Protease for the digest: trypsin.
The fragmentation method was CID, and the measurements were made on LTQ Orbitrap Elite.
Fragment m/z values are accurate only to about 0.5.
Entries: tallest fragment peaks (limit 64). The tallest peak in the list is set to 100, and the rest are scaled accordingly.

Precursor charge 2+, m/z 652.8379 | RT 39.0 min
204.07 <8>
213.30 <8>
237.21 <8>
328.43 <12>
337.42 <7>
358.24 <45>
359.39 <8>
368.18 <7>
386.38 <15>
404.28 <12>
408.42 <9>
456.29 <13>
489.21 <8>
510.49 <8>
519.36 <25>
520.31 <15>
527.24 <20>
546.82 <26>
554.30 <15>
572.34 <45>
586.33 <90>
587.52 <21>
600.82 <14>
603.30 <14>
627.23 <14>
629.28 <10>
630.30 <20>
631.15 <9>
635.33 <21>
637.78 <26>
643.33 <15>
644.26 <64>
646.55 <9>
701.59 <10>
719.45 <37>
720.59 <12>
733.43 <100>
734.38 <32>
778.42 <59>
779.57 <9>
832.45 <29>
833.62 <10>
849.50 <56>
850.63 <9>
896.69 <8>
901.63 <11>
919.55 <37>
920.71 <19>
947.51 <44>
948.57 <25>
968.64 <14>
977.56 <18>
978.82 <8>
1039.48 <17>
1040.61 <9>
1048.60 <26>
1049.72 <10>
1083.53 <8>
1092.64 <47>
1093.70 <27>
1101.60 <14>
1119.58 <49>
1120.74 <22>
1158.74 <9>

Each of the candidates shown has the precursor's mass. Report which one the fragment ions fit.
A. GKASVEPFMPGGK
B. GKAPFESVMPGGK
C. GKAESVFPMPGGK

The answer is GKAESVFPMPGGK, option C. Compare the matched b and y ions: 11 for A, 11 for B and 16 for C.

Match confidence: 99%
Peak labels: y2 = 204.07 | y4 = 358.24 | y5 = 489.21 | y6 = 586.33 | y7 = 733.43 | y8 = 832.45 | y9 = 919.55 | y10 = 1048.60 | y11 = 1119.58 | b4 = 386.38 | b6 = 572.34 | b7 = 719.45 | b9 = 947.51 | b11 = 1101.60 | b12 = 1158.74 | b4-H2O = 368.18 | b5-NH3 = 456.29 | b6-H2O = 554.30 | b11-H2O = 1083.53 | prec-H2O^2 = 644.26 | y4 13C = 359.39 | y6 13C = 587.52 | b7 13C = 720.59 | y7 13C = 734.38 | y8 13C = 833.62 | y9 13C = 920.71 | b9 13C = 948.57 | y10 13C = 1049.72 | y11 13C = 1120.74